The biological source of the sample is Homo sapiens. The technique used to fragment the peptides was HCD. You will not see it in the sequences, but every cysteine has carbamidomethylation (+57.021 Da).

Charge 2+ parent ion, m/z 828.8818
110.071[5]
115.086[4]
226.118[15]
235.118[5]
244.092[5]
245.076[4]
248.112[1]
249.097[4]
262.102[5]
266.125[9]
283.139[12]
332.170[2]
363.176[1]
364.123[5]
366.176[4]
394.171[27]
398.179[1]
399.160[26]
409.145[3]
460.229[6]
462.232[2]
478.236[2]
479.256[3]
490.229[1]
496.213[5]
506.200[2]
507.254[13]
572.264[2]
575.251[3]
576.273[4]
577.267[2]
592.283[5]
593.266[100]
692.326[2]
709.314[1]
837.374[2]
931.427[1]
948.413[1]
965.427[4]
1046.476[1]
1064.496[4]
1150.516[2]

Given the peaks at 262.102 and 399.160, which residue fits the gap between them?
The gap is 137.058, which matches histidine (H), residue mass 137.059.

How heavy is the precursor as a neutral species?
Applying (m/z − 1.00728) × 2 yields 1655.749 Da.

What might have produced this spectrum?
[Gln->pyro-Glu]-QGPQLSDQQVPPHQD (confidence 99%)

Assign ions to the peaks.
110.071 → immonium H
226.118 → int(PQ)
235.118 → int(PH)
244.092 → y2-H2O
245.076 → y2-NH3
262.102 → y2
266.125 → int(HQ)
283.139 → int(GPQ)
332.170 → int(PPH)
363.176 → int(PHQ)
366.176 → a4
394.171 → b4
399.160 → y3
460.229 → int(PPHQ)
479.256 → a5
490.229 → b5-NH3
496.213 → y4
507.254 → b5
575.251 → y5-H2O
576.273 → b6-H2O
593.266 → y5
709.314 → b7
837.374 → b8
931.427 → y8-NH3
965.427 → b9
1046.476 → b10-H2O
1064.496 → b10
1150.516 → y10